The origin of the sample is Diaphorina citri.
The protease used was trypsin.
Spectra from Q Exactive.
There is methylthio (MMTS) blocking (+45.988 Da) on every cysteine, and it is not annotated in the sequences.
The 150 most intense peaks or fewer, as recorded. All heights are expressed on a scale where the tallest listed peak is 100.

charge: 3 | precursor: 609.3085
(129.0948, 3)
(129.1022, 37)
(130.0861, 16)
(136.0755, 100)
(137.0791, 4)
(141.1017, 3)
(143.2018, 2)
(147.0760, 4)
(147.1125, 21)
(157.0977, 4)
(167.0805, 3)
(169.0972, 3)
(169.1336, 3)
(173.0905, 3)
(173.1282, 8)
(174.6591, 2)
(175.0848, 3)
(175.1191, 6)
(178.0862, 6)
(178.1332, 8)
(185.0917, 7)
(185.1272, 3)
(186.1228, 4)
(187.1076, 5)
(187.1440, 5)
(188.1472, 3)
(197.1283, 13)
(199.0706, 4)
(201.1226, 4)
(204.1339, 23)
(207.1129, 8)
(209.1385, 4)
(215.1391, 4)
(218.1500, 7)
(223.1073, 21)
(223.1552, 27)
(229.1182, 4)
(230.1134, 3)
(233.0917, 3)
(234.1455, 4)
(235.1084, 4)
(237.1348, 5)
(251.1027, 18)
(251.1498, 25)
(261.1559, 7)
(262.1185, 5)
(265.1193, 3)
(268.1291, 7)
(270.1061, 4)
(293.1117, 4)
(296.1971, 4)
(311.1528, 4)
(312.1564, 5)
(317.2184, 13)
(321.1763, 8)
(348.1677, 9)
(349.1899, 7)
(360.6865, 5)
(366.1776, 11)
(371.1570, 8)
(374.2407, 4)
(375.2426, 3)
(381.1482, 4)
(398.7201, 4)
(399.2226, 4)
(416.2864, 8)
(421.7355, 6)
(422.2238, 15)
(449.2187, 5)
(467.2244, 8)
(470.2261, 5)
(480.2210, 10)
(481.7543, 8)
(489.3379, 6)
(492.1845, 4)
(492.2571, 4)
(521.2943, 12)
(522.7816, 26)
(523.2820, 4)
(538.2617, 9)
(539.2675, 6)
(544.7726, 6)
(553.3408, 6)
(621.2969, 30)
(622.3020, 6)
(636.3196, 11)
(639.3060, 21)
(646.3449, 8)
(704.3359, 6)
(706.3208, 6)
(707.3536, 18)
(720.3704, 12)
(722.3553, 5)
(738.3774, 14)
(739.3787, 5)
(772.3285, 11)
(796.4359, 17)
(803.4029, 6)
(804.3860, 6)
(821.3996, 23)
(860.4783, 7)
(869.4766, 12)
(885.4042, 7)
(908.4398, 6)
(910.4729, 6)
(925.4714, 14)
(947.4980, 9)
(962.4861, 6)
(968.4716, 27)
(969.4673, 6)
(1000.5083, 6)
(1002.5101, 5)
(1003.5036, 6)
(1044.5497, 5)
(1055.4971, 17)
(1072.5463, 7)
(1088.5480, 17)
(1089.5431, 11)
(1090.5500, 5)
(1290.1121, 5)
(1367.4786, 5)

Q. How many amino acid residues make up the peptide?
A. 16 amino acid residues.

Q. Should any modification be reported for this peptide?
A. No, none.

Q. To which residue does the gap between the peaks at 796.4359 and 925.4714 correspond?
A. Peak-to-peak difference 129.0355; matches glutamate (E), residue mass 129.0426.

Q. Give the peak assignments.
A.
mz,ion
129.1022,y1-H2O
130.0861,y1-NH3
136.0755,immonium Y
137.0791,immonium Y iso1
147.1125,y1
173.0905,int TA
173.1282,int TV-CO
186.1228,y2-H2O
187.1076,y2-NH3
201.1226,int TV
204.1339,y2
209.1385,int HV-CO
223.1552,a2
229.1182,int ID
237.1348,int HV
251.1498,b2
265.1193,int YE-CO
293.1117,int YE
311.1528,b6-H2O++
317.2184,y3
348.1677,b3-H2O
360.6865,b7-H2O++
366.1776,b3
381.1482,int NEH
398.7201,y7++
399.2226,y7++ iso1
416.2864,y4
449.2187,b4-H2O
467.2244,b4
480.2210,int NEHV
538.2617,b5
539.2675,b5 iso1
544.7726,y9++
553.3408,y5
621.2969,b6-H2O
622.3020,b6-H2O iso1
636.3196,y11-NH3++
639.3060,b6
720.3704,b7-H2O
722.3553,y13-NH3++
738.3774,b7
739.3787,b7 iso1
796.4359,y7
908.4398,y8-NH3
925.4714,y8

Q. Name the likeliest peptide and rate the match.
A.
#1 HIDTATVYENEHVIGK (prob. 0.99)

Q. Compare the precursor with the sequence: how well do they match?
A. The calculated m/z comes out at 609.3075, for an error of +1.7 ppm.

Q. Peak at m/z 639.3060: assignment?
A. At m/z 639.3060 the ion is b6, which denotes the first 6 residues (HIDTAT), charge 1+.

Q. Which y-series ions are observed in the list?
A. y1, y2, y3, y4, y5, y7, y8 and y9.

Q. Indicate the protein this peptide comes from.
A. Alcohol dehydrogenase [NADP(+)] (LOC103513597, A0A3Q0J6G8), residues 20 to 35.